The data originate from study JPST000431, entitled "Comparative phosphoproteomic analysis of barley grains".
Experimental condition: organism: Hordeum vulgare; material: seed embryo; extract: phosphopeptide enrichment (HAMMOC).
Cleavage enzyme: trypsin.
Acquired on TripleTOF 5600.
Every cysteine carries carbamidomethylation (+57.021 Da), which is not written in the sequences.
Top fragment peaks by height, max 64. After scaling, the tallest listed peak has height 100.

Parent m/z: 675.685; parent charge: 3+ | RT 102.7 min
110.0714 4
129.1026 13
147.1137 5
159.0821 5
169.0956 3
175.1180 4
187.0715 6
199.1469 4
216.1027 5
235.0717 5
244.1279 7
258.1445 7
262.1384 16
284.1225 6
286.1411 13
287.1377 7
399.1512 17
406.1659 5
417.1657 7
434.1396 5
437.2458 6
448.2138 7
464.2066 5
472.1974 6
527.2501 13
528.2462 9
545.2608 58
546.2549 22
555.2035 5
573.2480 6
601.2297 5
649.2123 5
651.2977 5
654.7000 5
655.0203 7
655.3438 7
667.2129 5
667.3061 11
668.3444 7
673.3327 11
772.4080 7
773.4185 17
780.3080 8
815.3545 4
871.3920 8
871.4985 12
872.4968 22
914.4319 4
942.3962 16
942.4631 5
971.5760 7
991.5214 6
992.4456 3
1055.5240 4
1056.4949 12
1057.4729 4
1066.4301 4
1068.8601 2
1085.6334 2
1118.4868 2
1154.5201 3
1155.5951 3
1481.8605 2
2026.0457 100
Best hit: SM(ox)TQHNVGALVVVKPGEDK
ID confidence: 0.99
PTMs: oxidation on M2; Molecular formula: C86H145N25O29S; Theoretical neutral mass: 2024.0361 Da; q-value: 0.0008; Measured neutral mass: 2024.033 Da
Ions assigned: y5 at 545.2608 | b9 at 942.3962 | y2 at 262.1384 | y1-H2O at 129.1026 | y5-H2O at 527.2501 | y8 at 871.4985 | y6 at 673.3327 | b10++ at 528.2462 | y6-H2O at 655.3438 | y7 at 772.4080 | b13-NH3++ at 668.3444 | y2-H2O at 244.1279 | internal PGE at 284.1225 | y1 at 147.1137 | b5 at 601.2297 | b2 at 235.0717 | imm(H) at 110.0714